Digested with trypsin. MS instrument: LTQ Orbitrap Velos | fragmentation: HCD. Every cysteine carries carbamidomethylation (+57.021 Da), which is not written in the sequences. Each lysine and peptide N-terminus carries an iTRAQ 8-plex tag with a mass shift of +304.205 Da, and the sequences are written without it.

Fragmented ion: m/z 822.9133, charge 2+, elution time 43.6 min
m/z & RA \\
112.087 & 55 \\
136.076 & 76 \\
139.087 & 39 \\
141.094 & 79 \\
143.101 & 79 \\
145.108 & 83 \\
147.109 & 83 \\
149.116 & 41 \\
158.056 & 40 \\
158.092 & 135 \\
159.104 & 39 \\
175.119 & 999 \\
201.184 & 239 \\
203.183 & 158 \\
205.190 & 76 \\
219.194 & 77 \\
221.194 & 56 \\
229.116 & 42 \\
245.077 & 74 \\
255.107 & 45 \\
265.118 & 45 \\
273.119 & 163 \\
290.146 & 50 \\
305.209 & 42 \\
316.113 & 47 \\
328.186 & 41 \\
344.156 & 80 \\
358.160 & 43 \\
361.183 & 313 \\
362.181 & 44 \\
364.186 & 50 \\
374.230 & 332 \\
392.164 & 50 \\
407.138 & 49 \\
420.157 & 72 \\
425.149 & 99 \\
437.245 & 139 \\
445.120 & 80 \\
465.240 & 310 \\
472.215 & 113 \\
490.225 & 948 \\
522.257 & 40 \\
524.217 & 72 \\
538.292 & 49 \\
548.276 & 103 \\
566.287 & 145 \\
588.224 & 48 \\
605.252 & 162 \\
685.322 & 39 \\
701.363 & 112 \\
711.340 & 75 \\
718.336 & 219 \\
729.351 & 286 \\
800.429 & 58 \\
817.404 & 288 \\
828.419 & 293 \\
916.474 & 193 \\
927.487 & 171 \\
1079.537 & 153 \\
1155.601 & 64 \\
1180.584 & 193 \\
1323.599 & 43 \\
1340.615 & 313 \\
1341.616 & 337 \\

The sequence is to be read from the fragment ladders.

Precursor m/z 822.9133 at 2+ works out to 1643.812 Da neutral mass.

Series: y; read from: C-terminus; start: water plus a proton (19.018):
y1 175.119: +156.101 = R
y2 290.146: +115.027 = D
y3 361.183: +71.037 = A
y4 490.225: +129.042 = E
y5 605.252: +115.027 = D
y6 718.336: +113.084 = L/I
y7 817.404: +99.068 = V
y8 916.474: +99.070 = V
y9 1079.537: +163.063 = Y
y10 1180.584: +101.047 = T
Final y -> MH+: 464.24 = C(+57.02) with the terminal +304.21

Starting from a proton (1.007), the b series reads from the N-terminus:
b1 465.240: +464.233 = C(+57.02) with the terminal +304.21
b2 566.287: +101.047 = T
b3 729.351: +163.064 = Y
b4 828.419: +99.068 = V
b5 927.487: +99.068 = V
b7 1155.601: +228.114 = a gap (could be D + L/I, or E + V, in either order)

Match: CTYVVLDEADR, calculated mass 1643.813 Da. The ladders do not distinguish L from I.

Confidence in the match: very high
Assigned peaks: {"y1": 175.119, "y4": 490.225, "y3": 361.183, "b1": 465.240, "b4": 828.419, "y7": 817.404, "b3": 729.351, "y6": 718.336, "y10": 1180.584, "y8": 916.474, "b5": 927.487, "y2-NH3": 273.119, "y5": 605.252, "y9": 1079.537, "b2": 566.287, "a1": 437.245, "y1-NH3": 158.092, "y4-H2O": 472.215, "a3": 701.363, "b2-H2O": 548.276, "y3-NH3": 344.156, "Y immonium": 136.076, "b3-H2O": 711.340, "int DE": 245.077, "b7": 1155.601, "a4": 800.429, "R-NH3 immonium": 112.087, "int TYV": 364.186, "y2": 290.146, "a2": 538.292, "y5-NH3": 588.224, "int DEA": 316.113, "int TY": 265.118, "y3 isotope": 362.181, "int LDE": 358.160, "int LD": 229.116, "tag ion": 305.209, "int VLD": 328.186}